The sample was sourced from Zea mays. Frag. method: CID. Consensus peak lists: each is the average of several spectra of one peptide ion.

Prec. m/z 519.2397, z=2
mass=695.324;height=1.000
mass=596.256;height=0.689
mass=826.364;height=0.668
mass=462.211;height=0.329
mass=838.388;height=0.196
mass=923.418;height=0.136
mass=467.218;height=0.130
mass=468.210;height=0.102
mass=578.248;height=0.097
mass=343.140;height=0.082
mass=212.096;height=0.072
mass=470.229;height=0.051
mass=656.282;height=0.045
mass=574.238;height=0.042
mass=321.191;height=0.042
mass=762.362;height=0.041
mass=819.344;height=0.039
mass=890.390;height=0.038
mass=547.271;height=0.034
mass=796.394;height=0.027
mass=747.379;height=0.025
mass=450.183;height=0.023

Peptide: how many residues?
Number of residues: 9.

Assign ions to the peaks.
y3 +YER at 467.22, y4 +E at 596.26, y5 +V at 695.32, y6 +M at 826.36, y7 +P at 923.42, y7++ at 462.21, b3 +GGP at 212.10, b4 +M at 343.14, y3-NH3 at 450.18, y4-H2O at 578.25

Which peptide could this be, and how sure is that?
  GGPMVEYER, confident, 99%

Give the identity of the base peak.
m/z 695.324 represents y5, namely the last 5 residues (VEYER), charge 1+.

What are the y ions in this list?
y3, y4, y5, y6 and y7.

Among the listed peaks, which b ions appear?
b3 and b4.

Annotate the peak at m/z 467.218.
The ion observed at m/z 467.218 is y3. It represents the last 3 residues (YER), charge 1+.